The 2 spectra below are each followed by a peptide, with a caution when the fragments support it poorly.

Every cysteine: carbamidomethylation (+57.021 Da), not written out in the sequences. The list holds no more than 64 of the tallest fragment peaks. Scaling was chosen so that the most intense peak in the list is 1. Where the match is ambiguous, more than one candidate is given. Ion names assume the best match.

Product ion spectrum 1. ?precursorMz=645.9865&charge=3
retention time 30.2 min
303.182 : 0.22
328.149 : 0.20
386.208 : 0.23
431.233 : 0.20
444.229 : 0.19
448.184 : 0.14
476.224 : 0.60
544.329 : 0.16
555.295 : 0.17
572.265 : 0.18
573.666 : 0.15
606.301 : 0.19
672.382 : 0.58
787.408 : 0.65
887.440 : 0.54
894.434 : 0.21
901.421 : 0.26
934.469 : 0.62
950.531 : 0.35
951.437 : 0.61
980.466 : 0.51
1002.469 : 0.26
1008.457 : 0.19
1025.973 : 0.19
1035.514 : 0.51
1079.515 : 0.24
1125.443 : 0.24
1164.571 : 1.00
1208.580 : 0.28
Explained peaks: y2 = 303.18, y3 = 431.23, y4 = 544.33, y5 = 672.38, y6 = 787.41, y7 = 934.47, y8 = 1035.51, y9 = 1164.57, b6 = 572.27, b9 = 901.42, b10 = 1002.47, b7-H2O^2+ = 328.15
Best candidate: GRP(ox)GGMTVETFDQLQQR
Chance of being right: 65%
Runners-up: GRPGGM(ox)TVETFDQLQQR 35%
Organism: Arabidopsis thaliana
Measured neutral mass: 1934.938 Da

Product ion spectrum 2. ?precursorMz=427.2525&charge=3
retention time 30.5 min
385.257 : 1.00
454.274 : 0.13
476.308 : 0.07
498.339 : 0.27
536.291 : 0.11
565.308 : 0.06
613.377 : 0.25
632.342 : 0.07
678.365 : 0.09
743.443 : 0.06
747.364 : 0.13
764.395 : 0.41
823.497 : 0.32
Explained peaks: y3 = 385.26, y4 = 498.34, y5 = 613.38, y7 = 823.50, y8^2+ = 476.31, b5-H2O = 536.29, b7-H2O = 764.40
Best candidate: EAQKPLDLPIR
Chance of being right: 99%
Runners-up: -
Formula: C57H98N16O17
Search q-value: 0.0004
Organism: Arabidopsis thaliana
Measured neutral mass: 1278.736 Da
Peptide ends: one end was not made by the enzyme

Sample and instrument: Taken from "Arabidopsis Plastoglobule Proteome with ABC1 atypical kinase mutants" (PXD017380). The sample derives from Arabidopsis thaliana. The study asks how loss of ABC1 atypical kinases changes the protein composition of chloroplast plastoglobules and thylakoids in Arabidopsis. Wild type and null mutants abc1k1, abc1k3 and abc1k6 were grown on soil, and plastoglobule and thylakoid proteins were separated on two gels (biological replicates). Each lane was cut into gel slices and analysed by label-free LC-MS/MS. Experimental condition: strain: Col-0; time: 2.5 weeks growth; medium: soil, 16 hour photoperiod. Protein cleavage by trypsin. Instrument used: Q Exactive.